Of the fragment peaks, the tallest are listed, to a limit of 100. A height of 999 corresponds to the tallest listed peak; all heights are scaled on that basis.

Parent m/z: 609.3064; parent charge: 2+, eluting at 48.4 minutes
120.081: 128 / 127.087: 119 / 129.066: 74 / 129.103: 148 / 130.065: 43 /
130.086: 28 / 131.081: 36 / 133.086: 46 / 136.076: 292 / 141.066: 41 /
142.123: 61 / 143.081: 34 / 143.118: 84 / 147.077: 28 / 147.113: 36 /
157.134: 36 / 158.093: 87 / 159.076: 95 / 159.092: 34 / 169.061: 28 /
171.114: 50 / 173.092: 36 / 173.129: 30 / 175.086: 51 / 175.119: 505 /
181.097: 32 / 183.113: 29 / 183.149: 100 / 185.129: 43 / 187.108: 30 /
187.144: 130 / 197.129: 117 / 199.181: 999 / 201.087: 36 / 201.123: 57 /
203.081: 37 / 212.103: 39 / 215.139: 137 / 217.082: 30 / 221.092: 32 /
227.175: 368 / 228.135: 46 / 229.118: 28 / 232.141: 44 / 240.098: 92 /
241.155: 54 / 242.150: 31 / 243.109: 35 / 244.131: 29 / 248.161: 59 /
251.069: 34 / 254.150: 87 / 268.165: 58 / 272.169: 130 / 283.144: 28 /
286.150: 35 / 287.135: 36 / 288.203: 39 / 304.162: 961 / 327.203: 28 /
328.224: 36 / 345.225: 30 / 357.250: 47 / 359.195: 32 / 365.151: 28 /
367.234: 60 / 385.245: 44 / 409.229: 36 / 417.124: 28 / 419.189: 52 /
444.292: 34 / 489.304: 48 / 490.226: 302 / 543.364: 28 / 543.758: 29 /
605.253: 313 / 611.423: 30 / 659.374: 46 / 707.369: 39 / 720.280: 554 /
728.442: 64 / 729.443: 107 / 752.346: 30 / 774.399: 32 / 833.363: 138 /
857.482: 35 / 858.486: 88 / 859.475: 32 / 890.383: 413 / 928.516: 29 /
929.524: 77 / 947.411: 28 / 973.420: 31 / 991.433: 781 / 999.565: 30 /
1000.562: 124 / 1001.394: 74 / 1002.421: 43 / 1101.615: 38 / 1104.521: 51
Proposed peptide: LLTGIDDADER
Confidence in the match: high, 99%
Calculated mass: 1216.5935 Da | Share of listed intensity explained: 65% | Backbone bonds with an ion: 10 of 10 | Protein: Cilia- and flagella-associated protein 206 (PTSG_04210, F2U6X0) | Stretches of unproven order: none
Fragment ions:
y1 +R	175.119
y2 +E	304.162
y3 +D	419.189
y4 +A	490.226
y5 +D	605.253
y6 +D	720.280
y7 +I	833.363
y8 +G	890.383
y9 +T	991.433
y10 +L	1104.521
b2 +LL	227.175
b3 +T	328.224
b4 +G	385.245
y1-NH3	158.093
y2-H2O	286.150
y2-NH3	287.135
y9-H2O	973.420
y10-H2O²⁺	543.758
b4-H2O	367.234
a2	199.181
a4	357.250
TG-CO internal	131.081
TG-H2O internal	141.066
GI-CO internal	143.118
TG internal	159.076
GI internal	171.114
LT-CO internal	187.144
LT-H2O internal	197.129
ID-CO internal	201.123
LT internal	215.139
ID internal	229.118
DDAD internal	417.124

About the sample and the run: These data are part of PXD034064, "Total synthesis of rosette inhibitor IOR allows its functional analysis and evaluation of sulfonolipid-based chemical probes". Enzymatic digestion was performed using trypsin.